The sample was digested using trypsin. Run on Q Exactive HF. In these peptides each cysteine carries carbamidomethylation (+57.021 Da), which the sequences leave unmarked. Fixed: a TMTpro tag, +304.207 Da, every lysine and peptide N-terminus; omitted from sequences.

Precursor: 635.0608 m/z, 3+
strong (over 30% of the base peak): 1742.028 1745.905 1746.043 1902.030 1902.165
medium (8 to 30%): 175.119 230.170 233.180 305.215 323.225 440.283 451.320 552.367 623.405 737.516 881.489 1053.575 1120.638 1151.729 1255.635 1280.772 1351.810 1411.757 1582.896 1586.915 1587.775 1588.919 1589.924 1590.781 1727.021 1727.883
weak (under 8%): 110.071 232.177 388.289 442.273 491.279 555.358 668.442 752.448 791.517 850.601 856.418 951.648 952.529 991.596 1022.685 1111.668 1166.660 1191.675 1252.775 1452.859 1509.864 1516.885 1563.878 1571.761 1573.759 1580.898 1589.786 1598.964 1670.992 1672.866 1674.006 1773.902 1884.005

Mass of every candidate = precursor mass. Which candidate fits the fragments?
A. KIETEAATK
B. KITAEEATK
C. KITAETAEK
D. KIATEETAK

Selected: B, KITAEEATK.

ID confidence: 0.99
Peak labels: 305.22 tag ion | 451.32 y1 | 552.37 y2 | 623.41 y3 | 737.52 b1 | 752.45 y4 | 850.60 b2 | 881.49 y5 | 951.65 b3 | 952.53 y6 | 1022.69 b4 | 1053.58 y7 | 1151.73 b5 | 1166.66 y8 | 1252.78 a6 | 1280.77 b6 | 1351.81 b7 | 1452.86 b8